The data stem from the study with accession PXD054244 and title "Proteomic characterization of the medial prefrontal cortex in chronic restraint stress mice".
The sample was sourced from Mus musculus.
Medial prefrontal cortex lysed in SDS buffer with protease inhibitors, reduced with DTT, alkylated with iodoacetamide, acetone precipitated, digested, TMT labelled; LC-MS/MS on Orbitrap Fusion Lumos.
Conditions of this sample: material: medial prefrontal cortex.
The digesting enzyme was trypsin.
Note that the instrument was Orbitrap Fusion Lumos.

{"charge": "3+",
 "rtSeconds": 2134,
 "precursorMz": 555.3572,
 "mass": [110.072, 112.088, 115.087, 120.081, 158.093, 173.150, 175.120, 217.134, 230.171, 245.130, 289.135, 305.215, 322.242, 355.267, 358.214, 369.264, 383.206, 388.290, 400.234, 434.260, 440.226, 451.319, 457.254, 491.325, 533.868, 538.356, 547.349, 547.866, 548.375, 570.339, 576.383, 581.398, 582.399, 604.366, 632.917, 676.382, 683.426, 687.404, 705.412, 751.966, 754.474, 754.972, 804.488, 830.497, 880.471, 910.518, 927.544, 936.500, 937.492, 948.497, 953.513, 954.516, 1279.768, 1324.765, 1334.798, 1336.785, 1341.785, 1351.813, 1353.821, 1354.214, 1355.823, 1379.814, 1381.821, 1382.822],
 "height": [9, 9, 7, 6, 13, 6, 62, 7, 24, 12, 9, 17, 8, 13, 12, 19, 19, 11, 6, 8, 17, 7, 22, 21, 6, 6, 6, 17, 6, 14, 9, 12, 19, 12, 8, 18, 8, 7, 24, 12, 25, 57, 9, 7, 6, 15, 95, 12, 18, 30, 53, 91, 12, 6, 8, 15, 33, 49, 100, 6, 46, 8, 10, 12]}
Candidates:
#1 [+304.2071]-K[+304.2071]PFLLGPQR 0.99
PTMs: a TMTpro tag on the N-terminus and a TMTpro tag on K1; Calculated mass: 1663.0430 Da; Precursor mass error: +4.0 ppm; Explained intensity: 31%; Bond coverage: 7 of 8; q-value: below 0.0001; Source protein: Rab11 family-interacting protein 2 (Rab11fip2, G3XA57); Organism: Mus musculus; Observed mass: 1663.050 Da; Residues the ladder does not order: P7-Q8
Peak annotations: 112.088 = R-NH3 immonium; 120.081 = F immonium; 158.093 = y_1-NH3; 175.120 = y_1; 305.215 = cleaved tag; 358.214 = int(PFL); 369.264 = b_1^2; 383.206 = y_3-NH3; 400.234 = y_3; 440.226 = y_4-NH3; 457.254 = y_4; 491.325 = b_3^2; 547.866 = b_4^2; 570.339 = y_5; 632.917 = b_6^2; 683.426 = y_6; 830.497 = y_7; 910.518 = y_8-NH3; 927.544 = y_8